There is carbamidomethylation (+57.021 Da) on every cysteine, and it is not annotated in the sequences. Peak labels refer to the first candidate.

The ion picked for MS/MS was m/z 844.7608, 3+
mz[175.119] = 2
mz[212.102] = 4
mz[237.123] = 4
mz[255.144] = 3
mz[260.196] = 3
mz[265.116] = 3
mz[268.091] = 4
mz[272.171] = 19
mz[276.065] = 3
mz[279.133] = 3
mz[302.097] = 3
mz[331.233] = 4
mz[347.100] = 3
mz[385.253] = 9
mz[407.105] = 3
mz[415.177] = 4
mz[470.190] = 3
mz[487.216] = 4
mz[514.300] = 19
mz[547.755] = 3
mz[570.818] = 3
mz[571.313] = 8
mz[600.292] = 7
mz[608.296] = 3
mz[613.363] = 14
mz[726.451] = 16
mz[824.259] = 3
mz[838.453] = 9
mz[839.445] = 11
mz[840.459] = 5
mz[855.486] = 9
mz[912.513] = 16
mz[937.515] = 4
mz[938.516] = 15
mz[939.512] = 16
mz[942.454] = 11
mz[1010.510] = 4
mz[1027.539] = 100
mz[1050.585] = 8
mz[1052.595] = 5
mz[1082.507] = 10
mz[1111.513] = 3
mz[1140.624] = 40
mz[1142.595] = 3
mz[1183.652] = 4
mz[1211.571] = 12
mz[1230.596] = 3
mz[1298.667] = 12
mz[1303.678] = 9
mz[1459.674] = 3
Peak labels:
- y1 +R, 175.12
- y2 +P, 272.17
- y3 +I, 385.25
- y4 +E, 514.30
- y5 +V, 613.36
- y6 +L, 726.45
- y7 +E, 855.49
- y8 +G, 912.51
- y9 +N[Deamidated], 1027.54
- y10 +I, 1140.62
- y10^2, 570.82
- y11 +Y, 1303.68
- b5, 487.22
- b6 +I, 600.29
- b10, 942.45
- y2-17, 255.14
- y7-17, 838.45
- y9-17, 1010.51
- b5-17, 470.19
- b11-17, 1111.51
- b12-18, 1211.57
- int. TY-28, 237.12
- int. TY, 265.12
- int. N[Deamidated]GE, 302.10
Proposed peptide: VSNGEIGDGLWTYIN[Deamidated]GELVEIPR
Estimated confidence: 0.99
Not ruled out: nothing close
Formula: C113H174N28O38; Precursor mass error: +2.4 ppm; Explained intensity: 69%; Cleavages seen: 14 of 22; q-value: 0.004; Order not shown by the fragments: V1-E5, G7-L10, W11-T12

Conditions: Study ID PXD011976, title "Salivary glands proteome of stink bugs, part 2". Species: Nezara viridula. Salivary glands from four mature females dissected, crushed and sonicated in extraction buffer; reduced, alkylated, cleaned up with a 2D Clean-Up Kit, digested in solution with trypsin; LC-MS/MS on Q Exactive Plus, positive ion mode. Experimental condition: material: salivary glands; sex and stage: mature female; extract: soluble protein extract, trypsin digest. Proteins were proteolysed with trypsin. The mass spectrometer was Q Exactive Plus.